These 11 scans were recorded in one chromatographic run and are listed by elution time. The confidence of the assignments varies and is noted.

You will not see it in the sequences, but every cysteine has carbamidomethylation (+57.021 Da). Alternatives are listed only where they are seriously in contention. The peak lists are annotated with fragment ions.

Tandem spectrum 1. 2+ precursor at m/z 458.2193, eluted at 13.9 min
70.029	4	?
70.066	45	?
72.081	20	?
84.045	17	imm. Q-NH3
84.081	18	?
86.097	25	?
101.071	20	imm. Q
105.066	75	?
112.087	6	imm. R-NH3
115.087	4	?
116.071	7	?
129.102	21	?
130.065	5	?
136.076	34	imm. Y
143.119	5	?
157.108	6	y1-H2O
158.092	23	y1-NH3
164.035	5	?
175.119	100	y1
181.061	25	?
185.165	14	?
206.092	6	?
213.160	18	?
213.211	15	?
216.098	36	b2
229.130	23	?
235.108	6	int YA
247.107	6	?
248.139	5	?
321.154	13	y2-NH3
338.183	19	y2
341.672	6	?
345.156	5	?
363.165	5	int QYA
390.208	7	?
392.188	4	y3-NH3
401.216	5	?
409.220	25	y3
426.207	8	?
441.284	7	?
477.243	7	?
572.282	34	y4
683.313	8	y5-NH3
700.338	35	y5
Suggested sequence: SQQYAYR
Confidence in the match: 0.90
Also possible: none in contention
PTMs: none
Formula: C40H58N12O13
Calculated monoisotopic mass: 914.4246 Da
Intensity explained: 50%
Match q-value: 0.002
Observed mass: 914.424 Da
Order not shown by the fragments: S1-Q2

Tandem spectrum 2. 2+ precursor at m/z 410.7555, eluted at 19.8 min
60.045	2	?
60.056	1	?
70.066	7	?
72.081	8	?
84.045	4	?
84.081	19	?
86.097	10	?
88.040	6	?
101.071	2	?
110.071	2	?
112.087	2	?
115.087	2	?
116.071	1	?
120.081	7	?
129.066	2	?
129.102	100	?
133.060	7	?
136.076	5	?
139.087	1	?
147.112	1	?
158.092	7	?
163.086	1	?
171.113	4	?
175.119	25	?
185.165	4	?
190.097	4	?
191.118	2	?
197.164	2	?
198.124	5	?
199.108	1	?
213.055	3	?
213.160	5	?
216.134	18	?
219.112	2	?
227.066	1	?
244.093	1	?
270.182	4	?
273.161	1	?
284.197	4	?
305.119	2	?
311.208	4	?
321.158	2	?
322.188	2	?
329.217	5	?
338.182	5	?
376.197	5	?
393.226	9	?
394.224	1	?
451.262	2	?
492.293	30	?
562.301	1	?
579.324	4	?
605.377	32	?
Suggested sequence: none found
Observed mass: 819.496 Da

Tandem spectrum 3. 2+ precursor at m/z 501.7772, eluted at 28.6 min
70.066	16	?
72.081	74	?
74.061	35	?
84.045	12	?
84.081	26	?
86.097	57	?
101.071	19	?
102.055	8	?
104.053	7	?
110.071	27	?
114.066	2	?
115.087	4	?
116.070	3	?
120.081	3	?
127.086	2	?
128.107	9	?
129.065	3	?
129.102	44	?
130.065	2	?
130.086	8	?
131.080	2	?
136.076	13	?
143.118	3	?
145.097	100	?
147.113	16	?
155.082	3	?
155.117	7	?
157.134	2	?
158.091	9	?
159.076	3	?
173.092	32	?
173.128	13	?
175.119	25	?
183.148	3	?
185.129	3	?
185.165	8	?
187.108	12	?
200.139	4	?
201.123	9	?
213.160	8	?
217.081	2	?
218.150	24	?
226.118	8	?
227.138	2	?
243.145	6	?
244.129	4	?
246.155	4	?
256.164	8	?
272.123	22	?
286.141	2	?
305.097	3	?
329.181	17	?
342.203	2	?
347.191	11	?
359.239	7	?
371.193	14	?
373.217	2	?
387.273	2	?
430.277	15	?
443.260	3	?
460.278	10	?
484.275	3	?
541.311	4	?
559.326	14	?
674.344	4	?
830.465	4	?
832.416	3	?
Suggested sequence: none found
Observed mass: 1001.540 Da

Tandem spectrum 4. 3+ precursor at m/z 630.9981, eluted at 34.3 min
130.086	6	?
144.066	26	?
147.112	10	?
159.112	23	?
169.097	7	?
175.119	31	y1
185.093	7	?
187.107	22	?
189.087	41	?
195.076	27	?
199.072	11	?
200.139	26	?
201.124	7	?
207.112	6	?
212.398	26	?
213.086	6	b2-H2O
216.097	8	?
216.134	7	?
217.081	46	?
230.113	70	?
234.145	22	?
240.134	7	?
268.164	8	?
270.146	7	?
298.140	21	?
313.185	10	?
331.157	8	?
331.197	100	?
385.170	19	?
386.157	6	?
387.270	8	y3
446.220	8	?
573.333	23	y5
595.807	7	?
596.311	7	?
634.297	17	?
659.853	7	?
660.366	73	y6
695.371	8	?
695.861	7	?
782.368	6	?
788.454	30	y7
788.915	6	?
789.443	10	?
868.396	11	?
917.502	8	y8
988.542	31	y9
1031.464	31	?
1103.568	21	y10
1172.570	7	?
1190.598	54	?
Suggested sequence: ETVSTAKADAEKSGEIVR
Confidence in the match: 0.90
Also possible: none in contention
PTMs: none
Formula: C78H135N23O31
Calculated monoisotopic mass: 1889.9694 Da
Intensity explained: 23%
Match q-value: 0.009
Observed mass: 1889.972 Da
Order not shown by the fragments: E1-A8, G14-E15, I16-V17

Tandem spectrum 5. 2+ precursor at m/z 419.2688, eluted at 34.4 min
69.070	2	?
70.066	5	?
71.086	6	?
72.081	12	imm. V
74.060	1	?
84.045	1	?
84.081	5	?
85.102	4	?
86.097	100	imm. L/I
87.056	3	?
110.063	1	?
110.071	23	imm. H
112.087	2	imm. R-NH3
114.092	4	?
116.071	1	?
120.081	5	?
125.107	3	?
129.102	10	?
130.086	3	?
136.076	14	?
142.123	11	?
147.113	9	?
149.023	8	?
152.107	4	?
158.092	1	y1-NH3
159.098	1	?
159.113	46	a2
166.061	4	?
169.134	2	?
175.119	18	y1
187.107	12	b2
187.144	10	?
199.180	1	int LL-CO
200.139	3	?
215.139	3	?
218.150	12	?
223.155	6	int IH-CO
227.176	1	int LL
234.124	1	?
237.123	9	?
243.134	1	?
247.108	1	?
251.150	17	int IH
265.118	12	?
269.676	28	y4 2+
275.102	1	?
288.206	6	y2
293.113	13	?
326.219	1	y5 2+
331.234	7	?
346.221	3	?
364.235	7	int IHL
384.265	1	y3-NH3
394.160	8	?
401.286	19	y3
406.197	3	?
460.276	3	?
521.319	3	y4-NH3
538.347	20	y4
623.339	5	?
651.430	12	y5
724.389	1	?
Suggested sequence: SVIHLLR
Confidence in the match: 0.80
Also possible: none in contention
Observed mass: 836.523 Da
Probably co-isolated: LTYELAK (2+), giving y1 147.113, b2 215.139, y2 218.150, y3 331.234, y4 460.276, y5 623.339, y6 724.389

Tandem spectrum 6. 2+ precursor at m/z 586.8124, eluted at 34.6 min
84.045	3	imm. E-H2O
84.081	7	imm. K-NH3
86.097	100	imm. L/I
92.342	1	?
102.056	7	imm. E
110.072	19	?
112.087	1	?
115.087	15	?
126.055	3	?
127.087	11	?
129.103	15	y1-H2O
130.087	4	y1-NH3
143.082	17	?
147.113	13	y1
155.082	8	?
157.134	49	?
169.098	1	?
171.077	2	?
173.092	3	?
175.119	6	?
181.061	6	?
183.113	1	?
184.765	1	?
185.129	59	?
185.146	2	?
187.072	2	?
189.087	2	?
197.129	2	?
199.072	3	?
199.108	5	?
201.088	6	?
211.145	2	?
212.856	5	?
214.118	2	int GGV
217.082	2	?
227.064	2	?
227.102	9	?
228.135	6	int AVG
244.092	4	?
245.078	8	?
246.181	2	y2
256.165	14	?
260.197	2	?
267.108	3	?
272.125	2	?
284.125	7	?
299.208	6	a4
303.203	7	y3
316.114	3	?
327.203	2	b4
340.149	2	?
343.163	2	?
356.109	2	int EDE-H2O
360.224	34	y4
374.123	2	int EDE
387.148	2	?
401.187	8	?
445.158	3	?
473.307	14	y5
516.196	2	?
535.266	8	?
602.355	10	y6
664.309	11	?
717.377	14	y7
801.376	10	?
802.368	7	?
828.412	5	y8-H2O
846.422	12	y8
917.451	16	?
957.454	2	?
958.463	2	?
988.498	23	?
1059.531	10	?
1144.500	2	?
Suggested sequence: VAVGEDEIGGVK
Confidence in the match: 0.95
Also possible: VAGVEDEIGGVK (0.05)
These differ by one swap of neighbours.
PTMs: none
Formula: C50H85N13O19
Calculated monoisotopic mass: 1171.6085 Da
Intensity explained: 40%
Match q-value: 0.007
Observed mass: 1171.610 Da
Order not shown by the fragments: V1-G4

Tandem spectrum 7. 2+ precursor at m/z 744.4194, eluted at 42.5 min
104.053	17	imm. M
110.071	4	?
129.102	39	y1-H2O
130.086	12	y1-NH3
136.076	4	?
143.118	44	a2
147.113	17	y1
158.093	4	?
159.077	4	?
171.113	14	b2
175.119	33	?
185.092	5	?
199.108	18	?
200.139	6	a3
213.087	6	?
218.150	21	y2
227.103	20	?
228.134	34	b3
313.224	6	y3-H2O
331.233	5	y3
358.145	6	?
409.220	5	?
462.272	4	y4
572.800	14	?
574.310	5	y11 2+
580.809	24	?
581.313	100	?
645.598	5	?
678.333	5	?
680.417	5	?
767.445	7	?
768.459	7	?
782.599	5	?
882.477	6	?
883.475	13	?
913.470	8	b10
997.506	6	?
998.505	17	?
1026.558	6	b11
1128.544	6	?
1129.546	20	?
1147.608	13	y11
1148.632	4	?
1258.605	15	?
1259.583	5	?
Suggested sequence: AVGISGKDANLMIAK
Confidence in the match: 0.95
Also possible: none in contention
PTMs: none
Formula: C64H114N18O20S
Calculated monoisotopic mass: 1486.8177 Da
Intensity explained: 40%
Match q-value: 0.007
Observed mass: 1486.824 Da
Order not shown by the fragments: A1-V2, S5-N10

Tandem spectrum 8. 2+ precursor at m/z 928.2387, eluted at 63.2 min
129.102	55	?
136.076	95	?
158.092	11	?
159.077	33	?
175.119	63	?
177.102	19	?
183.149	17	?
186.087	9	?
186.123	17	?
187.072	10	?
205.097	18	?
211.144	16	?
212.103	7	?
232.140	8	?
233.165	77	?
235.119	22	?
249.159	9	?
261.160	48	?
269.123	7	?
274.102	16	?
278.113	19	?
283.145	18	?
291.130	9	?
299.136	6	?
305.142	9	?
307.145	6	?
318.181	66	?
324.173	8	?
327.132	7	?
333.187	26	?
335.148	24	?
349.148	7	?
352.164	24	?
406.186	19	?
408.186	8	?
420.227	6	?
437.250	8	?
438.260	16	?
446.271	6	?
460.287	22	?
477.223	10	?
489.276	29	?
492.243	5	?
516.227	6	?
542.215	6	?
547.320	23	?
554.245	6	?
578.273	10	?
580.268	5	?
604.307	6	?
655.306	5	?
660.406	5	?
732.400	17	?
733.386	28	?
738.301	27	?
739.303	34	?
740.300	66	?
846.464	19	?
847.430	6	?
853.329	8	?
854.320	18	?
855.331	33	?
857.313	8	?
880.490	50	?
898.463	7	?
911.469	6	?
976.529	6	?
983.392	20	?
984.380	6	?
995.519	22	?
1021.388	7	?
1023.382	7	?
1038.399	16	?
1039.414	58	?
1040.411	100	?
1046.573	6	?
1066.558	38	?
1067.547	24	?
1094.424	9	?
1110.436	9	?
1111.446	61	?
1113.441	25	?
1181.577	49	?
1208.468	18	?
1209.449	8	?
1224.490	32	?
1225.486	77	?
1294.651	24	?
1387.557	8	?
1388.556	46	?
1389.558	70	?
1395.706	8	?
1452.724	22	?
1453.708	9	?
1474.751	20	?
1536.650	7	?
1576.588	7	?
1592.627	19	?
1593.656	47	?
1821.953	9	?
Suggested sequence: no reliable match
Observed mass: 1854.463 Da
Seems to contain ions of: TGDQGTIDADGYITITGR (2+), giving b2 159.077, y1 175.119, y2 232.140, b3 274.102, y3 333.187, y4 446.271, y5 547.320, y6 660.406, y8 880.490, y9 995.519, y10 1066.558, y11 1181.577, y13 1395.706, y14 1452.724

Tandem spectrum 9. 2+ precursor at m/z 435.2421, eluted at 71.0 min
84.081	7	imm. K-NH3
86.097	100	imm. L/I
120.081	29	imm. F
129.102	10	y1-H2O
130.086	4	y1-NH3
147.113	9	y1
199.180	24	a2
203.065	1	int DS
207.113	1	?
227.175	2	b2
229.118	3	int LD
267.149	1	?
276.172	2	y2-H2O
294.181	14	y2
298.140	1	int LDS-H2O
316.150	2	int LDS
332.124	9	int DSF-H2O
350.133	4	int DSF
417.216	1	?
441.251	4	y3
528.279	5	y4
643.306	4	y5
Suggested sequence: LLDSFFK
Confidence in the match: 0.85
Also possible: LLDAYFK (0.05)
The evidence is split between these peptides.
PTMs: none
Formula: C43H64N8O11
Calculated monoisotopic mass: 868.4695 Da
Intensity explained: 98%
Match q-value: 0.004
Observed mass: 868.470 Da
Order not shown by the fragments: none

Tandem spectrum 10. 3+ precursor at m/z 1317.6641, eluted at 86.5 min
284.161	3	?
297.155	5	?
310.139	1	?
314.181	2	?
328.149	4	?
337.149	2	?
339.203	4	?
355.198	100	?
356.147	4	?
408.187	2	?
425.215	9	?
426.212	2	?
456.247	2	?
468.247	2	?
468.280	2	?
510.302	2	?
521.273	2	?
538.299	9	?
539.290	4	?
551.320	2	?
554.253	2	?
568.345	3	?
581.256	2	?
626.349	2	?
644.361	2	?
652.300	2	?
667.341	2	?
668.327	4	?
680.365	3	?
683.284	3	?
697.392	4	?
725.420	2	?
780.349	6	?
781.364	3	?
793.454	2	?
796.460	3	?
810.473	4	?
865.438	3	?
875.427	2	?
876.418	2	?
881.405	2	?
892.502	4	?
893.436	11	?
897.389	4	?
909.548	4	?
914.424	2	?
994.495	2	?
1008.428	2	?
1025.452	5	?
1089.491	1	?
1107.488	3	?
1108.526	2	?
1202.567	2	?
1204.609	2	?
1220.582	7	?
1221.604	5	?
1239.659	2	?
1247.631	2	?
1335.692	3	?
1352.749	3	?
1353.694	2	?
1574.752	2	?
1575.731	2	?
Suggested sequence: unidentified
Observed mass: 3949.970 Da

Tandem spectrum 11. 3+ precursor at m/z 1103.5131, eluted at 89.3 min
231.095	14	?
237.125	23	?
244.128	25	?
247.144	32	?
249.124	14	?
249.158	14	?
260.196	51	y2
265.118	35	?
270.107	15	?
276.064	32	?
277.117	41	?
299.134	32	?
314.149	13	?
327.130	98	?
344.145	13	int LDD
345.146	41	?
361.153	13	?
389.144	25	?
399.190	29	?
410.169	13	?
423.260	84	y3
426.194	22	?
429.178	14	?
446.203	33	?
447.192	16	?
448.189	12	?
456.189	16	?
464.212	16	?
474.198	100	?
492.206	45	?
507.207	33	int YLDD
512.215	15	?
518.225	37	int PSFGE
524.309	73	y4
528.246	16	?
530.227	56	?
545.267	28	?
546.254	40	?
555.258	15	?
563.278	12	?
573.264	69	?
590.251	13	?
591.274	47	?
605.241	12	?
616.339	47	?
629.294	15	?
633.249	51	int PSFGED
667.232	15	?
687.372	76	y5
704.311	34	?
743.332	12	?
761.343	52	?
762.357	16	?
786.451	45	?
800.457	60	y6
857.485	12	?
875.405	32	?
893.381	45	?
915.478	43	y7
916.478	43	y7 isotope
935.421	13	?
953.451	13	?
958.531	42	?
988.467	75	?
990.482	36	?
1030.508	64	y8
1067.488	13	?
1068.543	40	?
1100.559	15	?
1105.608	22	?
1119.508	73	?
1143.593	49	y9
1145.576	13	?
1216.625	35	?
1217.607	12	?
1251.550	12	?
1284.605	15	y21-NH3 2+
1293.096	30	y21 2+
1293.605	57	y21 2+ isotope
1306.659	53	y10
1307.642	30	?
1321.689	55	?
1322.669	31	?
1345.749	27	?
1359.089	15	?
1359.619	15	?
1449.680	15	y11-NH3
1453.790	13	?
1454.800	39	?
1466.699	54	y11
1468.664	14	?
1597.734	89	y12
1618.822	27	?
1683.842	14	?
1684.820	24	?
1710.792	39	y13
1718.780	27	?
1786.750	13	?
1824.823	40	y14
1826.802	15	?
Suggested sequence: GGTMFVMPSFGEDKNIMCYLDDIYTYIK
Confidence in the match: 0.90
Also possible: none in contention
PTMs: only the fixed ones
Formula: C149H222N32O45S4
Calculated monoisotopic mass: 3307.4950 Da
Intensity explained: 33%
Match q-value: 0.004
Observed mass: 3307.517 Da
Order not shown by the fragments: G1-M7, P8-K14, I27-K28

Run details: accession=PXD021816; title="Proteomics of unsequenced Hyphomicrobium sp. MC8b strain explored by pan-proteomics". Material from Hyphomicrobium sp. MC8b was analysed. Differential label-free shotgun proteomics of the unsequenced dichloromethane-degrading bacterium Hyphomicrobium sp. MC8b grown with dichloromethane or methanol as sole carbon source (five biological replicates each in the study), searched against a pan-proteome database of 13 Hyphomicrobium genomes. The aim was to identify proteins needed for dichloromethane degradation, notably the DcmA dehalogenase. Conditions of this sample: strain: MC8b; material: cells; medium: mineral minimal medium; time: exponential phase; genome: PRJEB40967. Proteins were cut into peptides with trypsin. For these measurements the instrument was Q Exactive HF.